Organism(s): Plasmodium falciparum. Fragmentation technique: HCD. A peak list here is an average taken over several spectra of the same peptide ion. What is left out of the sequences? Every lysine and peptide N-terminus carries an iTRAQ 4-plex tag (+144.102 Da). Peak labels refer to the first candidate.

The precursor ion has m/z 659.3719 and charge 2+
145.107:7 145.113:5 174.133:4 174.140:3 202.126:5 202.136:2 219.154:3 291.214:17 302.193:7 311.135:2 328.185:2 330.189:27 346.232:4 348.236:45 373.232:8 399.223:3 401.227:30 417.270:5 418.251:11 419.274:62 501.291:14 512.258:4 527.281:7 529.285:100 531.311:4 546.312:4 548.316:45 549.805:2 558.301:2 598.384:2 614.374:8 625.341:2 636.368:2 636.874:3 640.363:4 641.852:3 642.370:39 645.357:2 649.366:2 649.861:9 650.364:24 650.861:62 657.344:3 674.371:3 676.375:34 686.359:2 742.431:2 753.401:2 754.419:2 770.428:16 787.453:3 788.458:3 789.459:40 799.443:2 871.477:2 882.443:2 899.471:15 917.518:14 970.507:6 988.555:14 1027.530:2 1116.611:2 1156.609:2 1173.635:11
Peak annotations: 291.21 -> y1; 348.24 -> y2; 419.27 -> y3; 548.32 -> y4; 676.38 -> y5; 789.46 -> y6; 917.52 -> y7; 988.56 -> y8; 1116.61 -> y9; 330.19 -> b2; 401.23 -> b3; 529.29 -> b4; 642.37 -> b5; 770.43 -> b6; 899.47 -> b7; 970.51 -> b8; 1027.53 -> b9; 549.81 -> y9-H2O^2+; 512.26 -> b4-NH3; 625.34 -> b5-NH3; 753.40 -> b6-NH3; 882.44 -> b7-NH3; 302.19 -> a2; 373.23 -> a3; 501.29 -> a4; 614.37 -> a5; 742.43 -> a6; 871.48 -> a7; 650.36 -> p-H2O^2+; 650.86 -> p-NH3^2+; 145.11 -> cleaved tag
Sequence: GQAQLQEAGK 99%
Calculated monoisotopic mass: 1316.7292 Da; Intensity explained: 84%